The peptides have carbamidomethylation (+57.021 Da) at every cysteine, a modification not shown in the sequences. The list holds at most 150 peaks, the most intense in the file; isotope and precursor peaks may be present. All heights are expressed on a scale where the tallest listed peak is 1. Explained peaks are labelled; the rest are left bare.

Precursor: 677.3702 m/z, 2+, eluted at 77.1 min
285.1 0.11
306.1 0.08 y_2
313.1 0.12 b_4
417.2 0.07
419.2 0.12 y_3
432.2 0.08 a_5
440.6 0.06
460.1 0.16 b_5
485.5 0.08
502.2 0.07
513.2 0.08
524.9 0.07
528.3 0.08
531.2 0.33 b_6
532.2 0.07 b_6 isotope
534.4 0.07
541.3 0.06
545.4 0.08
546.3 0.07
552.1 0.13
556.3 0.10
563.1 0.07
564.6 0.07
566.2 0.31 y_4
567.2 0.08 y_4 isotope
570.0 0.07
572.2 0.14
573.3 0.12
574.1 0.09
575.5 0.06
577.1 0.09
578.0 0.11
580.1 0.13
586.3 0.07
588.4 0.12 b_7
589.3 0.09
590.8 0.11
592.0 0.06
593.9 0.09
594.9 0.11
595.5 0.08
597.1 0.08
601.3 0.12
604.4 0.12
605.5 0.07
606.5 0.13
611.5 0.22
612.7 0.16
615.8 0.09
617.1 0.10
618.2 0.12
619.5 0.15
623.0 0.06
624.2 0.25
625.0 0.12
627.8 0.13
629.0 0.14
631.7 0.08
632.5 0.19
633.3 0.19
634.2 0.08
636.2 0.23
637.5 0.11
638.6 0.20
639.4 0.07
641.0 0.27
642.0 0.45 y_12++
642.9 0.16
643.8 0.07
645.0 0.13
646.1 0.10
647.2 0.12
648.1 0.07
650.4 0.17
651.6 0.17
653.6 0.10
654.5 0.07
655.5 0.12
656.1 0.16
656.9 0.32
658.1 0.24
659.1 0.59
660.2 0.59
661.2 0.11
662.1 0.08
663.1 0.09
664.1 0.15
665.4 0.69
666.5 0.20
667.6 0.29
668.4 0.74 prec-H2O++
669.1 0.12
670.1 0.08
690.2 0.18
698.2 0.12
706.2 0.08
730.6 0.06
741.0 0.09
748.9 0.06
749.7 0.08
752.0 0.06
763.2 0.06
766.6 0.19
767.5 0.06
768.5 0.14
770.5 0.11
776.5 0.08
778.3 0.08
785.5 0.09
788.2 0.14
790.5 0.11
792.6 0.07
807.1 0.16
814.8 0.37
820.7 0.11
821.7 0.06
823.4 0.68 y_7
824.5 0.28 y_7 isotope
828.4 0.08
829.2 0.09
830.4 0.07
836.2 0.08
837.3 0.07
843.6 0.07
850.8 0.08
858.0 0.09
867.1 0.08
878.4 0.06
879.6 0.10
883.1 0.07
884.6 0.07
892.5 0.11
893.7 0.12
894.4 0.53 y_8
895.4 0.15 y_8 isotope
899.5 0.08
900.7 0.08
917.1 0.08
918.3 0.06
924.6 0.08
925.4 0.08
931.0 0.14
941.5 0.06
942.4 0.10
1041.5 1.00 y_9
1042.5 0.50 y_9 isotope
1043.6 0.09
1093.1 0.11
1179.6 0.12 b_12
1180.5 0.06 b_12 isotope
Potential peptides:
1. AAGIFAGSIFLMR (0.99)
Elemental formula: C63H100N16O15S | Monoisotopic mass: 1352.7275 Da | Share of listed intensity explained: 27% | Bonds covered: 9 of 12 | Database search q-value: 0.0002 | Order taken from the database: A2-I4, S8-I9

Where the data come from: Proteolysis was carried out with trypsin. Precursor fragmentation: CID. The fragment scans are low resolution (about ±0.5 m/z).